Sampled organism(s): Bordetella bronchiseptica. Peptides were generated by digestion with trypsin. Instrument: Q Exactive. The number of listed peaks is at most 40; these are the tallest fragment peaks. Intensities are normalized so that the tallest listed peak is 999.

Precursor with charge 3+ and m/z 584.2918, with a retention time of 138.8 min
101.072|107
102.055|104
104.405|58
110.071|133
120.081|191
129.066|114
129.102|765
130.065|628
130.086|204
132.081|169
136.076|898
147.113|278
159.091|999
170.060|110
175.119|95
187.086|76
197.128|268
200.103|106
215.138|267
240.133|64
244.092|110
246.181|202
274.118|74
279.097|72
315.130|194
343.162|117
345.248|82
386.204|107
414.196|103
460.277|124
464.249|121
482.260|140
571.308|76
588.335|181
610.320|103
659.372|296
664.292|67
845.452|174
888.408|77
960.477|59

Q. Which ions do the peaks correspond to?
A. {"y1": 147.11, "y2": 246.18, "y3": 345.25, "y4": 460.28, "y5": 588.34, "y6": 659.37, "y7": 845.45, "y8": 960.48, "y1-H2O": 129.10, "y1-NH3": 130.09, "y5-NH3": 571.31, "b4-H2O": 482.26, "b5-H2O": 610.32, "b7-H2O": 888.41, "a1": 102.06, "a2": 215.14, "int AQ": 200.10, "int QD": 244.09, "int YD": 279.10, "int AQD": 315.13, "int QDV": 343.16, "int KEQ": 386.20, "int AQDV": 414.20, "immonium Q": 101.07, "immonium Y": 136.08, "immonium W": 159.09}

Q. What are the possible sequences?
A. EIKEQYDWAQDVVK
Confidence: confident
Not ruled out: none found

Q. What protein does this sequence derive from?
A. Tripartite tricarboxylate transporter family receptor (L490_3873, A0ABR4RAC9), residues 307 to 320.